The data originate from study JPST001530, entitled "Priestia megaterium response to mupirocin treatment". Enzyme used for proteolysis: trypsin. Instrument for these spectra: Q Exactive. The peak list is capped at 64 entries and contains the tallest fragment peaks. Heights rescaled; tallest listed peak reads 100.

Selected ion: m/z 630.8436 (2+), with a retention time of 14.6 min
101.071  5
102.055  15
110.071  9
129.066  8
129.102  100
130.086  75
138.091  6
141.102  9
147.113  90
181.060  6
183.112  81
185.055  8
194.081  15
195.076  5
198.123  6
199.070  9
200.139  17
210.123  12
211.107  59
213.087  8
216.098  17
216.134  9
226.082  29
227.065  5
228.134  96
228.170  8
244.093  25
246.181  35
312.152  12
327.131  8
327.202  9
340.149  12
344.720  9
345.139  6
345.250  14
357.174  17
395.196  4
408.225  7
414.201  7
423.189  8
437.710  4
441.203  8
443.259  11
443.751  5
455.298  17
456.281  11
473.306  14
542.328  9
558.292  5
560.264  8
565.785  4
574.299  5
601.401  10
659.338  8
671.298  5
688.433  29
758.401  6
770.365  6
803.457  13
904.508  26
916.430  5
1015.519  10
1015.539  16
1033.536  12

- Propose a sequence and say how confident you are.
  {"LNETDSKQVVK": "confident"}

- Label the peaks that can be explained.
  - 101.071: imm Q
- 102.055: imm E
- 129.102: y1-H2O
- 130.086: y1-NH3
- 147.113: y1
- 198.123: internal SK-H2O
- 200.139: a2
- 210.123: b2-H2O
- 211.107: b2-NH3
- 216.098: internal NE-CO
- 216.134: internal SK
- 226.082: internal NE-H2O
- 228.134: b2
- 228.170: y2-H2O
- 244.093: internal NE
- 246.181: y2
- 327.131: internal NET-H2O
- 327.202: internal QVV
- 340.149: b3-NH3
- 344.720: y6++
- 345.139: internal NET
- 345.250: y3
- 357.174: b3
- 443.259: internal SKQV
- 443.751: y8-H2O++
- 455.298: y4-H2O
- 456.281: y4-NH3
- 473.306: y4
- 565.785: y10-NH3++
- 574.299: y10++
- 601.401: y5
- 688.433: y6
- 770.365: b7-H2O
- 803.457: y7
- 904.508: y8
- 916.430: b8
- 1015.539: y9-H2O

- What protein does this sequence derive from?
  Small ribosomal subunit protein uS19 (rpsS, A0A0B6AYV7), residues 22 to 32.